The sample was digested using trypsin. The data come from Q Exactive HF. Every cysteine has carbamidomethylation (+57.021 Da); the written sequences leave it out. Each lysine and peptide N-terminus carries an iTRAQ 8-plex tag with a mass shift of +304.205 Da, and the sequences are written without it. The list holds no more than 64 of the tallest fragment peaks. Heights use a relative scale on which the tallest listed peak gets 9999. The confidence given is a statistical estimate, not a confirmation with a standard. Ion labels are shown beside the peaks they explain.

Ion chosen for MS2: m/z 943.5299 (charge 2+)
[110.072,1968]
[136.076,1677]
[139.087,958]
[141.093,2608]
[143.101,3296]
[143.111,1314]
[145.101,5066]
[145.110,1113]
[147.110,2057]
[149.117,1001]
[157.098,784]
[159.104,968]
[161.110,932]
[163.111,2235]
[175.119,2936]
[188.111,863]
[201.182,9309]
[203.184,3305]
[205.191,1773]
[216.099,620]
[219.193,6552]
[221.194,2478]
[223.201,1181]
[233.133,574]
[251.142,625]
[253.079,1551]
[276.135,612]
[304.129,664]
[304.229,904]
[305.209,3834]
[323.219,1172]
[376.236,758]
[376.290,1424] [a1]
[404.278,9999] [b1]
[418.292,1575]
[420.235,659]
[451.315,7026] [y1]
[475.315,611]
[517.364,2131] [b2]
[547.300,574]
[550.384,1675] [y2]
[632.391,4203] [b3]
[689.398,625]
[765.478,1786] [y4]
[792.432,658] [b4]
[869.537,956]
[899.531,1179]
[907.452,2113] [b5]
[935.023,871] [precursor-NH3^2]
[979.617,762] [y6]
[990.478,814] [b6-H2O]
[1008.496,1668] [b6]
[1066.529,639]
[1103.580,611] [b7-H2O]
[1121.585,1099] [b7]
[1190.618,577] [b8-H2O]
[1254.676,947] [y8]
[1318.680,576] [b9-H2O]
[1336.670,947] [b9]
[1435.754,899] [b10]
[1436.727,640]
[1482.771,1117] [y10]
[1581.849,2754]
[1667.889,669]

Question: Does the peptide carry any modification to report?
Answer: No modification to report.

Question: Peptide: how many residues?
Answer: Residue count: 11.

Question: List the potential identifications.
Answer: VLDCDTISQVK
Probability: 99%
Not ruled out: none close

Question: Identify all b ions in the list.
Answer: b1, b2, b3, b4, b5, b6, b7, b9 and b10.

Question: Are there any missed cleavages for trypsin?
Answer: None were missed.

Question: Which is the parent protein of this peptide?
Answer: Putative plexin-A2 (C7M84_011408, A0A3R7M1H6), residues 1056 to 1066.